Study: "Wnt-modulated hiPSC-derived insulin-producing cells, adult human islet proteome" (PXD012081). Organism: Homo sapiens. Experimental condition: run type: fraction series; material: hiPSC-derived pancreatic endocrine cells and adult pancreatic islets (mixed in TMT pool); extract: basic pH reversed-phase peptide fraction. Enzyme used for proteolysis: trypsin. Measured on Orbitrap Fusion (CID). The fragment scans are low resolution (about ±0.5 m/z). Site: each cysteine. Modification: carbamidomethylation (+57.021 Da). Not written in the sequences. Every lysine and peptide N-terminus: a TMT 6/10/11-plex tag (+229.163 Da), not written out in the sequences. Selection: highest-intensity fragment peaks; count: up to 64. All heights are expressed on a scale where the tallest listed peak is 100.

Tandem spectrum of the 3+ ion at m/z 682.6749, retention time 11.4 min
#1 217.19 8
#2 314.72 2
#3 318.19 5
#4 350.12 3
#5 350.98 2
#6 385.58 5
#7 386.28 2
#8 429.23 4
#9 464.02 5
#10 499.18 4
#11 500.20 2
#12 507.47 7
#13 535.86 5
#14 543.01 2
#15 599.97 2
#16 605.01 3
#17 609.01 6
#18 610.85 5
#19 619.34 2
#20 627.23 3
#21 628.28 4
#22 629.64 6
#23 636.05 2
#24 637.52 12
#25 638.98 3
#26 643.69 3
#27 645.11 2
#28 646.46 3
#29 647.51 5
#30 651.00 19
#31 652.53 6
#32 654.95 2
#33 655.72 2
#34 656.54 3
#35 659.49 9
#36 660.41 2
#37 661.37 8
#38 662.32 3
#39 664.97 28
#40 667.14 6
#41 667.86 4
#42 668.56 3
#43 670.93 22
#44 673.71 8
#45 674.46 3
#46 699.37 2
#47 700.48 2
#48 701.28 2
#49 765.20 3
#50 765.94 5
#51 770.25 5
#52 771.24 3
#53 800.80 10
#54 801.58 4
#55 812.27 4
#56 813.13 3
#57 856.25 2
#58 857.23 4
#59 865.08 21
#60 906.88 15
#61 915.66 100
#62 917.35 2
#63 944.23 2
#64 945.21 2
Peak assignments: y2 at 217.19, y3 at 318.19, b5 at 699.37, b12++ at 637.52, b15++ at 800.80, b16++ at 865.08, b17++ at 915.66, b17-H2O++ or b17-NH3++ at 906.88
Top candidate: AAQQAASSSGQGQQAQTPT
Chance of being right: 0.90
Mods: only the fixed ones
Calculated monoisotopic mass: 2044.9977 Da
Matched intensity: 40%
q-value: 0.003
Protein: Casein kinase I isoform alpha (CSNK1A1, P48729)
Taxon: Homo sapiens
Observed mass: 2045.003 Da
Order taken from the database: A1-A5, A6-G12, Q13-A15, P18-T19